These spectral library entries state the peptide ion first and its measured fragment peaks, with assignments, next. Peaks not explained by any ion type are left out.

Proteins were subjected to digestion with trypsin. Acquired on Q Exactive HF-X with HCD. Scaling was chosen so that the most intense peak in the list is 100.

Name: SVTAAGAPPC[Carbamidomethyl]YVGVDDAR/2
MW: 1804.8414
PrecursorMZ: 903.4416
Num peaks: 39
159.115 4 a(2)
173.095 3 internal TA
175.121 4 y(1)
187.110 5 b(2)
200.105 2 internal AAG
226.121 2 internal GAP
244.131 4 internal TAA
246.159 17 y(2)
270.148 7 b(3)-H2O
271.145 4 internal AAGA
288.159 6 b(3)
301.155 2 internal TAAG
323.177 3 internal GAPP
341.186 15 b(4)-H2O
343.204 2 internal VTAA
359.196 5 b(4)
361.187 7 y(3)
412.225 9 b(5)-H2O
430.235 3 b(5)
469.247 24 b(6)-H2O
476.219 2 y(4)
487.259 5 b(6)
530.304 3 a(7)
540.284 15 b(7)-H2O
558.297 7 b(7)
576.268 3 y(10)++
617.282 4 internal PPC[Carbamidomethyl]YV
624.796 73 y(11)++
632.307 6 y(6)
731.380 3 y(7)
894.441 4 y(8)
1054.480 3 y(9)
1151.527 10 y(10)
1230.574 2 y(11)-H2O
1231.564 2 y(11)-NH3
1248.584 100 y(11)
1319.622 7 y(12)
1376.645 20 y(13)
1447.687 6 y(14)
Confidence: high, 99%

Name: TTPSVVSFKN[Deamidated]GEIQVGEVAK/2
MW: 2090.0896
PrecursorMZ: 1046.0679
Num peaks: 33
120.082 14 imm. F
129.104 17 y(1)-H2O
130.088 9 y(1)-NH3
147.115 11 y(1)
185.095 13 b(2)-H2O
203.105 11 b(2)
218.153 26 y(2)
266.152 24 internal PSV-H2O
284.165 22 internal PSV
317.223 20 y(3)
369.183 6 b(4)-H2O
383.235 28 internal PSVV
468.251 22 b(5)-H2O
486.263 10 b(5)
503.289 32 y(5)
567.319 15 b(6)-H2O
585.335 10 b(6)
602.359 15 y(6)
730.417 11 y(7)
801.420 8 b(8)-H2O
803.435 11 y(15)++
843.505 8 y(8)
936.008 7 y(18)-H2O++
945.019 100 y(18)++
1029.573 35 y(10)
1037.060 19 p-H2O++
1037.550 28 p-NH3++
1062.560 15 b(10)
1144.600 55 y(11)
1272.699 25 y(12)
1419.763 14 y(13)
1506.797 34 y(14)
1605.872 17 y(15)
Confidence: high, 99%

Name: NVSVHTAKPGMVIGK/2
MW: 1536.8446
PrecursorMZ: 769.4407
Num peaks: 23
129.104 81 y(1)-H2O
147.115 77 y(1)
186.126 100 a(2)
204.137 84 y(2)
214.122 99 b(2)
283.145 62 b(3)-H2O
301.154 27 b(3)
317.222 57 y(3)
537.285 48 b(5)
560.828 30 y(11)-H2O++
569.832 72 y(11)++
638.335 44 b(6)
653.879 33 y(13)-H2O++
662.880 84 y(13)++
701.410 98 y(7)
709.376 50 b(7)
760.439 90 p-H2O++
829.513 28 y(8)
837.471 31 b(8)
900.545 52 y(9)
1001.593 69 y(10)
1138.652 89 y(11)
1324.767 30 y(13)
Confidence: high, 99%

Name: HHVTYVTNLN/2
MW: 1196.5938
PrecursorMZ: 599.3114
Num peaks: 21
110.073 100 imm. H
133.063 62 y(1)
136.078 15 imm. Y
228.137 23 y(2)-H2O
229.121 19 y(2)-NH3
246.148 32 y(2)
275.129 40 b(2)
356.189 17 b(3)-H2O
369.194 19 b(6)++
374.198 19 b(3)
410.715 49 b(7)-H2O++
419.719 18 b(7)++
467.738 14 b(8)-H2O++
475.248 16 b(4)
620.302 16 b(5)-H2O
638.314 46 b(5)
737.384 52 b(6)
820.419 35 b(7)-H2O
838.431 15 b(7)
934.464 15 b(8)-H2O
952.478 58 b(8)
Confidence: high, 99%